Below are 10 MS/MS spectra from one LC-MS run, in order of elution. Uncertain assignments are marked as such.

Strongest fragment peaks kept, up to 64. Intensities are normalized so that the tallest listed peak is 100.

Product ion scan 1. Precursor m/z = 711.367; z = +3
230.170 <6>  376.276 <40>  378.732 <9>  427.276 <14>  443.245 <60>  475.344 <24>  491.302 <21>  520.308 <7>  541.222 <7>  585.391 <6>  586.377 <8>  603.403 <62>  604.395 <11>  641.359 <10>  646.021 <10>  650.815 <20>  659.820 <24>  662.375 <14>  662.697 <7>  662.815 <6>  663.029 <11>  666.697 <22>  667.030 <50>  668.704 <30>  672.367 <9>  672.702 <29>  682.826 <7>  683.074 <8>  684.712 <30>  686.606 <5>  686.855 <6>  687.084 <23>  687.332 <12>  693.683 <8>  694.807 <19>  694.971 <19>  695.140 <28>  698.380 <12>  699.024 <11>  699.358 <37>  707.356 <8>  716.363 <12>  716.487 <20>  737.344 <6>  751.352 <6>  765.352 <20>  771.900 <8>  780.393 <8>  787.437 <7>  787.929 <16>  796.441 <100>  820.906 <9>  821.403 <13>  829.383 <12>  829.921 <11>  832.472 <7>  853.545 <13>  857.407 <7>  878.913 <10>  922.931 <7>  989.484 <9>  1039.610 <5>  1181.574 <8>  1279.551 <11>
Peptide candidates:
  (tmt)-GSS(ph)PVNNQGEHIQVK(tmt) | fairly confident
  (tmt)-GS(ph)SPVNNQGEHIQVK(tmt) | doubtful
Localization is not certain.
Calculated mass: 2131.0829 Da
Backbone bonds with an ion: 9 of 14
Labelled peaks (best match): 230.170 = cleaved tag; 376.276 = y1; 427.276 = y5(2+); 443.245 = b3-H3PO4; 475.344 = y2; 520.308 = y7(2+); 541.222 = b3; 585.391 = y3-H2O; 586.377 = y3-NH3; 603.403 = y3; 641.359 = y9(2+); 659.820 = b11-H3PO4(2+); 698.380 = y10(2+); 716.363 = b12-H3PO4(2+); 716.487 = y4; 737.344 = b5; 765.352 = b12(2+); 780.393 = b13-H3PO4(2+); 787.437 = y12-H2O(2+); 787.929 = y12-NH3(2+); 796.441 = y12(2+); 829.383 = b13(2+); 829.921 = b14-H3PO4(2+); 853.545 = y5; 878.913 = b14(2+); 1039.610 = y7; 1181.574 = b10-H3PO4; 1279.551 = b10

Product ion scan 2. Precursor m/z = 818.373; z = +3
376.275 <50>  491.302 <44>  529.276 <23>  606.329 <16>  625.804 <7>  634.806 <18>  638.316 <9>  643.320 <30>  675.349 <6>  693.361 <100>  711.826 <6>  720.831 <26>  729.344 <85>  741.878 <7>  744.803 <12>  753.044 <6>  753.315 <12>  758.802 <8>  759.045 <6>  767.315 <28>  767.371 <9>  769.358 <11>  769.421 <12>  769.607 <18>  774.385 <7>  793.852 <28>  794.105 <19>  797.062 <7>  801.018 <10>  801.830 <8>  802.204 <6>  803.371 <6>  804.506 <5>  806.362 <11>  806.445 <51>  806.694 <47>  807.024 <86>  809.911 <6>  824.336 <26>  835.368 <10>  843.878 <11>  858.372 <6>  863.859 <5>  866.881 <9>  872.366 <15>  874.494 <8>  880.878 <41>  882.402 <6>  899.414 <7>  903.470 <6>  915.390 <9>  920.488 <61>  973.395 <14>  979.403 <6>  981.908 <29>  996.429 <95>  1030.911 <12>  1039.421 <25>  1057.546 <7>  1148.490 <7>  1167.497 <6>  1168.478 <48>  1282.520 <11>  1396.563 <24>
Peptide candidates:
  (tmt)-NMYENN(deam)GDNNHNISDDK(tmt) | confident
Calculated mass: 2452.0967 Da
Backbone bonds with an ion: 12 of 16
Labelled peaks: 376.275 = y1; 491.302 = y2; 529.276 = y7(2+); 606.329 = y3; 634.806 = y9-NH3(2+); 638.316 = b3; 643.320 = y9(2+); 675.349 = y4-H2O; 693.361 = y4; 720.831 = y11-NH3(2+); 729.344 = y11(2+); 758.802 = b11-NH3(2+); 767.315 = b11(2+); 806.445 = y5; 824.336 = b12(2+); 835.368 = y13-NH3(2+); 843.878 = y13(2+); 872.366 = b13-NH3(2+); 880.878 = b13(2+); 903.470 = y6-NH3; 915.390 = b14-H2O(2+); 920.488 = y6; 973.395 = b15-NH3(2+); 979.403 = b6-NH3; 981.908 = b15(2+); 996.429 = b6; 1030.911 = b16-NH3(2+); 1039.421 = b16(2+); 1057.546 = y7; 1168.478 = b8; 1282.520 = b9; 1396.563 = b10

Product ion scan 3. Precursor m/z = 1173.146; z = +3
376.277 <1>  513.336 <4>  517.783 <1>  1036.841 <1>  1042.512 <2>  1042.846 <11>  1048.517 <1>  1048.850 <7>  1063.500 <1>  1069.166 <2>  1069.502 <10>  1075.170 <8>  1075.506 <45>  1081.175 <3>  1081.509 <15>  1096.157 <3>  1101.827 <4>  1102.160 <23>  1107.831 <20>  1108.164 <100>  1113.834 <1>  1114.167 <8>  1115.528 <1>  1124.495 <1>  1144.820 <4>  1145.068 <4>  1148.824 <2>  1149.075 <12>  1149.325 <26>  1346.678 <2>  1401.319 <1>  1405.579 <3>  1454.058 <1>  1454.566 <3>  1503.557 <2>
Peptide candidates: no confident match

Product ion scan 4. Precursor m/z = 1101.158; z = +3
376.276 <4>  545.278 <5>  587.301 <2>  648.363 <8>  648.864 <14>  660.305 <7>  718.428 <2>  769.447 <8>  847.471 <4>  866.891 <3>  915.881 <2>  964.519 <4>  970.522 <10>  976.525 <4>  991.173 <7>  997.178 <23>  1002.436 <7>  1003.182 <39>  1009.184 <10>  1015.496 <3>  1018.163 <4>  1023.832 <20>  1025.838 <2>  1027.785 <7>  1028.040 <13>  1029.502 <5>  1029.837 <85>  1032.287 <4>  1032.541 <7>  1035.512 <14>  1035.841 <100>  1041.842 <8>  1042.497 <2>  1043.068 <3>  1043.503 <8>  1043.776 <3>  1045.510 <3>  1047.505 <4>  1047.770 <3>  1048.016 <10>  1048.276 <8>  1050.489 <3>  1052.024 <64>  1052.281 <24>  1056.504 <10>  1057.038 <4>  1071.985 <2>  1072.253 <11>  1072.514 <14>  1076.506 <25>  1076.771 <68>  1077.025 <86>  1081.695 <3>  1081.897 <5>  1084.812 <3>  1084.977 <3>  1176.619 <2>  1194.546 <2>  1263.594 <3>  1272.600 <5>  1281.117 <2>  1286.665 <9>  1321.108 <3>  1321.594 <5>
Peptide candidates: no reliable match

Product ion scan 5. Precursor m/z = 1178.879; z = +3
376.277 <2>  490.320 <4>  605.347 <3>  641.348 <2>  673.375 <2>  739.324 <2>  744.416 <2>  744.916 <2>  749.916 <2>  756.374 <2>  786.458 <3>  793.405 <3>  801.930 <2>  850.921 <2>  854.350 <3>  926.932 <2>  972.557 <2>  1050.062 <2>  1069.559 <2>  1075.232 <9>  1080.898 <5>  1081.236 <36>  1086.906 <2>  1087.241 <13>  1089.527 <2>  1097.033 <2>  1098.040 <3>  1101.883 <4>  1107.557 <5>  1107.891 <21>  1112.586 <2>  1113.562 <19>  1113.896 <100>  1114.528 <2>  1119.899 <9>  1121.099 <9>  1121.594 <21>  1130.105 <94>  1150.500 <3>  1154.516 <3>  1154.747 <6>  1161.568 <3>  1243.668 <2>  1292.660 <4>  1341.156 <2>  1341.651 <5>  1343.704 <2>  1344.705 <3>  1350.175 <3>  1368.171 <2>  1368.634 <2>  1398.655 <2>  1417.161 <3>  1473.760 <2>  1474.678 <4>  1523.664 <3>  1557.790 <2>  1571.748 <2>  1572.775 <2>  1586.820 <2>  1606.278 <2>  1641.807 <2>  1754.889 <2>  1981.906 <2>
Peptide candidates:
  (tmt)-LNS(ph)DDNK(tmt)LNS(ph)DDNK(tmt)LNS(ph)DDNK(tmt) | fairly confident
Calculated mass: 3533.6137 Da
Backbone bonds with an ion: 7 of 20
Labelled peaks: 376.277 = y1; 490.320 = y2; 605.347 = y3; 641.348 = b4-H3PO4; 739.324 = b4; 744.416 = y9-H3PO4(2+); 744.916 = y9-H3PO4(2+)+i; 756.374 = b5-H3PO4; 793.405 = y9(2+); 801.930 = y10-H3PO4(2+); 850.921 = y10(2+); 854.350 = b5; 1341.156 = y16(2+); 1341.651 = y16(2+)+i; 1398.655 = y17(2+)

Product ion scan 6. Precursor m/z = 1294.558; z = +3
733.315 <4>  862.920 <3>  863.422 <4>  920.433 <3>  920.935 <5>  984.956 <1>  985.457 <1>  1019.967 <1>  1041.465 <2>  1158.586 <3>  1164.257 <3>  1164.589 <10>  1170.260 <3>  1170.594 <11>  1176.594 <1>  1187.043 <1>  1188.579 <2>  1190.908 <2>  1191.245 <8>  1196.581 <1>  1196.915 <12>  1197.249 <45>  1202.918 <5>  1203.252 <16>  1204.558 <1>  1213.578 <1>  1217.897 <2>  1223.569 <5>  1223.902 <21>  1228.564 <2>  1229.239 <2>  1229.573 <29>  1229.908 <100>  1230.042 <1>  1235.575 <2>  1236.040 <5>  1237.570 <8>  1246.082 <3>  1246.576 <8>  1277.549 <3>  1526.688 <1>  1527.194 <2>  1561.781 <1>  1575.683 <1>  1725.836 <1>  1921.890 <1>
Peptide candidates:
  (tmt)-NNC(cam)DYNIK(tmt)EDDES(ph)GS(ph)S(ph)NK(tmt)S(ph)INNK(tmt) | tentative
Labelled peaks: 733.315 = b4; 862.920 = b10(2+); 863.422 = b10(2+)+i; 920.433 = b11(2+); 920.935 = b11(2+)+i; 984.956 = b12(2+); 985.457 = b12(2+)+i

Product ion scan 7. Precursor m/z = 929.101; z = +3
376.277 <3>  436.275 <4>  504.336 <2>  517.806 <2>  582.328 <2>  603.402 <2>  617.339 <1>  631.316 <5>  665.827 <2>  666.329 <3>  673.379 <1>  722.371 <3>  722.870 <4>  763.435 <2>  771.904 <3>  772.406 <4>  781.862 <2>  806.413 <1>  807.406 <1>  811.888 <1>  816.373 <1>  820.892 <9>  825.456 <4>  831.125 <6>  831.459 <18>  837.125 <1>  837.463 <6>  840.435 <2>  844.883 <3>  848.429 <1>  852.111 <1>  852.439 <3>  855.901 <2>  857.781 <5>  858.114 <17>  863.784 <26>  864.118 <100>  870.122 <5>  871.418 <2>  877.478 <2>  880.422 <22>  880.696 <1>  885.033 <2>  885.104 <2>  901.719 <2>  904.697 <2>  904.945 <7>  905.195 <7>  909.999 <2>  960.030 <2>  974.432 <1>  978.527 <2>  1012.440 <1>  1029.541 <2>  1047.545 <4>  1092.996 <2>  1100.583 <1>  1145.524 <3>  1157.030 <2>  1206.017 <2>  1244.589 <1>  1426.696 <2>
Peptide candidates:
  (tmt)-S(ph)NK(tmt)TYES(ph)LVS(ph)TNC(cam)VQK(tmt) | leaning
  (tmt)-SNK(tmt)T(ph)YES(ph)LVS(ph)TNC(cam)VQK(tmt) | doubtful
Localization is not certain.
Labelled peaks (best match): 376.277 = y1; 436.275 = b4-H3PO4(2+); 504.336 = y2; 517.806 = b5-H3PO4(2+); 582.328 = b6-H3PO4(2+); 603.402 = y3; 631.316 = b6(2+); 665.827 = b7-H3PO4(2+); 666.329 = b7-H3PO4(2+)+i; 722.371 = b8-H3PO4(2+); 722.870 = b8-H3PO4(2+)+i; 763.435 = y4; 771.904 = b9-H3PO4(2+); 772.406 = b9-H3PO4(2+)+i; 811.888 = b9-H2O(2+); 820.892 = b9(2+); 877.478 = y5; 978.527 = y6; 1047.545 = y7-H3PO4; 1145.524 = y7; 1244.589 = y8; 1426.696 = y10-H3PO4

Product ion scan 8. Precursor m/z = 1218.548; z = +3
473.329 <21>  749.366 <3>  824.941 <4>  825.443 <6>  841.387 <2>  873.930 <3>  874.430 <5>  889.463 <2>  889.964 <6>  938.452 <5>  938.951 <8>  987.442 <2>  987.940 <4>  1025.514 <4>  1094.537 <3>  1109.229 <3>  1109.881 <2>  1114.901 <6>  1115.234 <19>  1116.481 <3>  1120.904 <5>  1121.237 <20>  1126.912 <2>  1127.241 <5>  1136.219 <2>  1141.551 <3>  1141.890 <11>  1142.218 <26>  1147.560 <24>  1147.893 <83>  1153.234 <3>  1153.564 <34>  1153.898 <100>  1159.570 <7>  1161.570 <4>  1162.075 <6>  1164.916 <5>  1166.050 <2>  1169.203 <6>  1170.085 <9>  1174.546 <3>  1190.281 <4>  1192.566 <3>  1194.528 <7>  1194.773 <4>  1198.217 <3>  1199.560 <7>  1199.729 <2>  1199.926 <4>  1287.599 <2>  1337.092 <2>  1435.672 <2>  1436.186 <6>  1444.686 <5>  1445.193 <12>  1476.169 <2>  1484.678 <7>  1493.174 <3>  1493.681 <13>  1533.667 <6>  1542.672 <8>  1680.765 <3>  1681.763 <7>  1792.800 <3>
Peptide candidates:
  (tmt)-ENFELYS(ph)NK(tmt)T(ph)EPC(cam)PTQNNQST(ph)PK(tmt) | tentative
  (tmt)-ENFELYS(ph)NK(tmt)T(ph)EPC(cam)PTQNNQS(ph)TPK(tmt) | doubtful
Localization is not certain.
Labelled peaks (best match): 473.329 = y2; 749.366 = b4; 873.930 = b10-H3PO4(2+); 874.430 = b10-H3PO4(2+)+i; 938.452 = b11-H3PO4(2+); 938.951 = b11-H3PO4(2+)+i; 987.442 = b11(2+); 987.940 = b11(2+)+i; 1025.514 = b6; 1094.537 = b7-H3PO4; 1166.050 = b15-H3PO4(2+); 1174.546 = y15(2+); 1680.765 = y12; 1681.763 = y12+i; 1792.800 = y13-NH3

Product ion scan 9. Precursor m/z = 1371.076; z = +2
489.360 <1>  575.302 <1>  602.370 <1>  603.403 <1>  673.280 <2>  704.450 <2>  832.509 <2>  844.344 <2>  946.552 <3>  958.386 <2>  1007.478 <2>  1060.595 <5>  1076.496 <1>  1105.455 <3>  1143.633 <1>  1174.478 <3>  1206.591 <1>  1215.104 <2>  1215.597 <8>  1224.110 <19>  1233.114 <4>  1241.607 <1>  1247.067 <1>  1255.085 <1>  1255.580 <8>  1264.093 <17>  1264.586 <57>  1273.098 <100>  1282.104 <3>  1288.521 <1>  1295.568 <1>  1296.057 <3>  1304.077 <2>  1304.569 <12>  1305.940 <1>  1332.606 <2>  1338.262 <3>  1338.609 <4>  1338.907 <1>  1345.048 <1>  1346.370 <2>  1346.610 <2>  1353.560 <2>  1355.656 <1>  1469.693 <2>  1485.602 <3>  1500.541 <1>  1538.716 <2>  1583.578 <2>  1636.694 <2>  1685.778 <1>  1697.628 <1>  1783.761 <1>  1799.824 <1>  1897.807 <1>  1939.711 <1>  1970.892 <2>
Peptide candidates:
  (tmt)-S(ph)FEGNNFS(ph)NNT(ph)NNQTNLK(tmt) | confident
Calculated mass: 2740.1338 Da
Backbone bonds with an ion: 13 of 17
Labelled peaks: 489.360 = y2; 575.302 = b3-H3PO4; 603.403 = y3; 673.280 = b3; 704.450 = y4; 832.509 = y5; 844.344 = b5; 946.552 = y6; 958.386 = b6; 1007.478 = b7-H3PO4; 1060.595 = y7; 1105.455 = b7; 1143.633 = y8-H3PO4; 1174.478 = b8-H3PO4; 1241.607 = y8; 1288.521 = b9-H3PO4; 1355.656 = y9; 1469.693 = y10; 1500.541 = b10; 1538.716 = y11-H3PO4; 1583.578 = b11-H3PO4; 1636.694 = y11; 1685.778 = y12-H3PO4; 1697.628 = b12-H3PO4; 1783.761 = y12; 1799.824 = y13-H3PO4; 1897.807 = y13; 1939.711 = b14-H3PO4; 1970.892 = y15-H3PO4

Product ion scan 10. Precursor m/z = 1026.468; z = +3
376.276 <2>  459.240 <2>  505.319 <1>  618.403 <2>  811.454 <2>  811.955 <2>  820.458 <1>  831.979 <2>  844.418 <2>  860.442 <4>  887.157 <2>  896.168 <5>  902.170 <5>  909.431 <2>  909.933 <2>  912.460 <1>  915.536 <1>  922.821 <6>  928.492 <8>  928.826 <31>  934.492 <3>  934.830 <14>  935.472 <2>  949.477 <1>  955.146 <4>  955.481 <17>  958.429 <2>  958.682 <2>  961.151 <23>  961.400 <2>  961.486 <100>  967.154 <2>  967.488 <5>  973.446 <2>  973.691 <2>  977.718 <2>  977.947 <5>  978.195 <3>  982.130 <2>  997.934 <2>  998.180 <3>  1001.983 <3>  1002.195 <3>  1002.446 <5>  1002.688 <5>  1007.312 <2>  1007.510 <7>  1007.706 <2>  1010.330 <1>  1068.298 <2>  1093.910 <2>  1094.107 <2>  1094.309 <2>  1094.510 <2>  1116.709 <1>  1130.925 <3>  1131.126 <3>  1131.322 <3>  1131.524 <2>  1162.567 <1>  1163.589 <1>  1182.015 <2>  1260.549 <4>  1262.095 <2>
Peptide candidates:
  (tmt)-NDRS(ph)YSLDS(ph)K(tmt)S(ph)IIS(ph)DELK(tmt) | tentative
  (tmt)-NDRSYS(ph)LDS(ph)K(tmt)S(ph)IIS(ph)DELK(tmt) | doubtful
Localization is not certain.
Labelled peaks (best match): 376.276 = y1; 459.240 = b2; 618.403 = y3; 860.442 = y10-H3PO4(2+); 909.431 = y10(2+); 909.933 = y10(2+)+i; 915.536 = y6-H3PO4; 958.429 = y11-NH3(2+); 1162.567 = b8-H3PO4; 1260.549 = b8

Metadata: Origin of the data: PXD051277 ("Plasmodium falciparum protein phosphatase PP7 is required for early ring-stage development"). The sample originates from Plasmodium falciparum 3D7. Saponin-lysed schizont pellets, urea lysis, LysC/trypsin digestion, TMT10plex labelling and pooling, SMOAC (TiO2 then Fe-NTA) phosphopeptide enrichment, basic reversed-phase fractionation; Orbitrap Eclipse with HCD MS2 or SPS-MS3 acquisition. The sample: strain: 3D7 DiCre PP7-HA:loxP; material: schizonts (saponin-lysed parasite pellet); medium: RPMI 1640 with Albumax II in human erythrocytes; extract: SMOAC phosphopeptide enrichment, basic reversed-phase fractionation; tmt channels: vehicle (DMSO) vs rapamycin-induced PP7 disruption, 5 each; fraction: fraction 4. The enzyme used for digestion was trypsin. Peptides were fragmented with CID and the spectra were recorded on Orbitrap Eclipse.